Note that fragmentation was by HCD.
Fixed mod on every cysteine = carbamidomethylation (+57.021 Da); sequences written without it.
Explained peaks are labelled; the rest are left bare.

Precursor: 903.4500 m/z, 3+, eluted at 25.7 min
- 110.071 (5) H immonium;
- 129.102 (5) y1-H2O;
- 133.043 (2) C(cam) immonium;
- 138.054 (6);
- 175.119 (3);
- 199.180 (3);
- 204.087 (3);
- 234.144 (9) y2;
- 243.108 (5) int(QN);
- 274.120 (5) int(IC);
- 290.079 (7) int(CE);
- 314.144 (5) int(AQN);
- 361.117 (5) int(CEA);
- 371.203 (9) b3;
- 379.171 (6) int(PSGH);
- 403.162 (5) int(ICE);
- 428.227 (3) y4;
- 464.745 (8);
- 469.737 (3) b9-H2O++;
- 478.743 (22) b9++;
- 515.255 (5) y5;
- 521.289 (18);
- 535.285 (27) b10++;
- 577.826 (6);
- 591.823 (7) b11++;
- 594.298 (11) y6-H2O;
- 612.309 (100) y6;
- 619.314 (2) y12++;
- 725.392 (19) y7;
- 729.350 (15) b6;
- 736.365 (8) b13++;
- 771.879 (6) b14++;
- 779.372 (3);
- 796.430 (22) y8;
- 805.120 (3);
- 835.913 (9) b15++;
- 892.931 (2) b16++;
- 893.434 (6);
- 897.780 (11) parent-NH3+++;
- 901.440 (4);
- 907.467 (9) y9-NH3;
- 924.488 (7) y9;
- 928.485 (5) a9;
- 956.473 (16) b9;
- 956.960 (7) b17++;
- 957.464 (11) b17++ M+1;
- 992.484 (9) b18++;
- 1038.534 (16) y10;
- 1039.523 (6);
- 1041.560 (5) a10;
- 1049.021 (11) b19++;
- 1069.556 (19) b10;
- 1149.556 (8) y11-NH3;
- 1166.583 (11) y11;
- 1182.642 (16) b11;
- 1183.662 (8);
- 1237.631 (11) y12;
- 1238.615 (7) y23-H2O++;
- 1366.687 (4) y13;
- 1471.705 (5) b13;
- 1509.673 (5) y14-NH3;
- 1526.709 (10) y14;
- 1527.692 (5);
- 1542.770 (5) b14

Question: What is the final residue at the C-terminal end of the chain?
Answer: Lysine, i.e. K.

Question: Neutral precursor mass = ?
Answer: 2707.328 Da, obtained as 3 × (m/z − 1.00728).

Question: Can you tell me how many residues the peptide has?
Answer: The peptide is 25 residues long.

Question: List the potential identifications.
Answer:
  VDRKDDGGIIICEAQNQALPSGHSK (99%)

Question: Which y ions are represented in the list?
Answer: y2, y4, y5, y6, y7, y8, y9, y10, y11, y12, y13 and y14.

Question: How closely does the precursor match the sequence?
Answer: The m/z calculates to 903.4522, so the error is -2.4 ppm.

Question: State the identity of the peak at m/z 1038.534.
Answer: You are looking at y10 at m/z 1038.534, which corresponds to the last 10 residues (NQALPSGHSK), charge 1+.